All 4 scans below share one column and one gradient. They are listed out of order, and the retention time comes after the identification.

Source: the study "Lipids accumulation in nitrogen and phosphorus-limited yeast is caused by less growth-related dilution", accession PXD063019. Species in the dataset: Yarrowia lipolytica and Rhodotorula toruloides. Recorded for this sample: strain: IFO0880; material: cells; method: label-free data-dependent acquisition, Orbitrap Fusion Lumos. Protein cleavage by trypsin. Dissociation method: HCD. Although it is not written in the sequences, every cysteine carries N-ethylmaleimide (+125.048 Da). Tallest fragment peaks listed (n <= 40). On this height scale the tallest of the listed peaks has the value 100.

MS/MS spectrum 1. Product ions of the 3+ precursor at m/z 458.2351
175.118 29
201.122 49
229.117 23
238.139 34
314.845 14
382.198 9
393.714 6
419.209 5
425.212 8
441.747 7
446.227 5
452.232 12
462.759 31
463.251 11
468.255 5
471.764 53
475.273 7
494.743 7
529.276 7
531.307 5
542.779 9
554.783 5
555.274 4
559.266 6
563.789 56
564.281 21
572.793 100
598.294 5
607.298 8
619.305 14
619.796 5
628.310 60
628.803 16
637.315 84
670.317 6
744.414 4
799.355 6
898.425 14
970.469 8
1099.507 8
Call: VESDVRPDGSRR (99%)
Peak labels:
175.118	y1
201.122	a2
229.117	b2
238.139	y4^2
382.198	y10^3
425.212	y11^3
452.232	parent-H2O^3
462.759	y8-H2O^2
463.251	y8-NH3^2
468.255	int DVRP
471.764	y8^2
475.273	y4
529.276	y9^2
563.789	y10-H2O^2
564.281	y10-NH3^2
572.793	y10^2
628.310	y11-H2O^2
628.803	y11-NH3^2
637.315	y11^2
898.425	b8
RT (min): 20.2

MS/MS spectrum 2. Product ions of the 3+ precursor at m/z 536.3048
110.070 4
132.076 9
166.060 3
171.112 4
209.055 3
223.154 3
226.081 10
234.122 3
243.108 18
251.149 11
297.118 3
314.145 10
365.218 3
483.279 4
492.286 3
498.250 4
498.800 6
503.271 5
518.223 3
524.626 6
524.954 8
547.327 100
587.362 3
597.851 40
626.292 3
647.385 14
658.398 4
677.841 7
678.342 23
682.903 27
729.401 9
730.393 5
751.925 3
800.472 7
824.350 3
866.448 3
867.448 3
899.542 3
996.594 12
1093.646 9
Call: NQAVTPPVAAANGLRK (99%)
Peak labels:
171.112	int AV
226.081	b2-NH3
243.108	b2
297.118	b3-NH3
314.145	b3
365.218	y7^2
498.800	y10^2
547.327	y11^2
587.362	y5
597.851	y12^2
647.385	y13^2
658.398	y6
682.903	y14^2
800.472	y8
899.542	y9
996.594	y10
1093.646	y11
RT (min): 38.5

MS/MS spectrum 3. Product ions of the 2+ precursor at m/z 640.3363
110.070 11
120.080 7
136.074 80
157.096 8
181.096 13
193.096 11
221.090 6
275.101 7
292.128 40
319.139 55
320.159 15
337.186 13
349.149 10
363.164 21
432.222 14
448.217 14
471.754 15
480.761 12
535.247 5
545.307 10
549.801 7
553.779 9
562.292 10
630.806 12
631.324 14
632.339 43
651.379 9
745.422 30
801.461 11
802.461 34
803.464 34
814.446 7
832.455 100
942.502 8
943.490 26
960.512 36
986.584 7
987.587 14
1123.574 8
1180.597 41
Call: VGYQSLSLIHY (99%)
Peak labels:
110.070	imm. H
136.074	imm. Y
157.096	b2
193.096	int GY-CO
221.090	int GY
292.128	int YQ
319.139	y2
320.159	b3
349.149	int GYQ
432.222	y3
448.217	b4
471.754	y8-H2O^2
480.761	y8^2
535.247	b5
545.307	y4
549.801	b10^2
553.779	y9-NH3^2
562.292	y9^2
632.339	y5
745.422	y6
814.446	y7-H2O
832.455	y7
942.502	y8-H2O
943.490	y8-NH3
960.512	y8
1123.574	y9
1180.597	y10
RT (min): 68.3

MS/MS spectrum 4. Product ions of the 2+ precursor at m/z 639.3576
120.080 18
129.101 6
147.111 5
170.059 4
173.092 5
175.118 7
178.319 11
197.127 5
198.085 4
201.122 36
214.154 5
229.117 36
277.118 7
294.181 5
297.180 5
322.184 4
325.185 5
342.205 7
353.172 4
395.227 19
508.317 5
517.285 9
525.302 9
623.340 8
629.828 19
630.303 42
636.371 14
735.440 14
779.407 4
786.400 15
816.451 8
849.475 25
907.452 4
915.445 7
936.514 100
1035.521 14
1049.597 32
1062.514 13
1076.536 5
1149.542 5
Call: N[Deamidated]LISNVQITFK (98%)
Peak labels:
120.080	imm. F
129.101	y1-H2O
147.111	y1
201.122	a2
229.117	b2
294.181	y2
342.205	b3
395.227	y3
508.317	y4
525.302	y9^2
636.371	y5
735.440	y6
849.475	y7
936.514	y8
1049.597	y9
RT (min): 81.2